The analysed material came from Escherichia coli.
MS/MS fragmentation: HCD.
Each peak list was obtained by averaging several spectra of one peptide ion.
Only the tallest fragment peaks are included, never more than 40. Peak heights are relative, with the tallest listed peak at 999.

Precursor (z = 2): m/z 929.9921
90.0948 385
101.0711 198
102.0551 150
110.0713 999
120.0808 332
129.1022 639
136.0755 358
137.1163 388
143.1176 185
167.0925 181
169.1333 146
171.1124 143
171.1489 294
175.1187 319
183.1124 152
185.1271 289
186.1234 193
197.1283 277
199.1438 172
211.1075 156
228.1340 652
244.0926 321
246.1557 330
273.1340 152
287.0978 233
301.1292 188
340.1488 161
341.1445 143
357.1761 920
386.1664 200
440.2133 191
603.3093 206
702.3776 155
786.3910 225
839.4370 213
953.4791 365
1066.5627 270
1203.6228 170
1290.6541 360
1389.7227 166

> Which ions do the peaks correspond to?
- Imm-H, 110.07
- b3, 357.18
- b2, 228.13
- y8, 953.48
- y11, 1290.65
- y2, 246.16
- NE internal, 244.09
- y1, 175.12
- VV-CO internal, 171.15
- y9, 1066.56
- y7, 839.44
- y5, 603.31
- VV internal, 199.14
- y10, 1203.62
- y12, 1389.72
- b3-NH3, 340.15
- b2-NH3, 211.11
- y6, 702.38
- Imm-E, 102.06

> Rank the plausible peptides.
LNEIVSHLNHVVEEAR
Probability: 0.99
Competing matches: none

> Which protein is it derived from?
Formate hydrogenlyase subunit 7 (hycG, P16433), residues 238 to 253.

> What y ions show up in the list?
y1, y2, y5, y6, y7, y8, y9, y10, y11 and y12.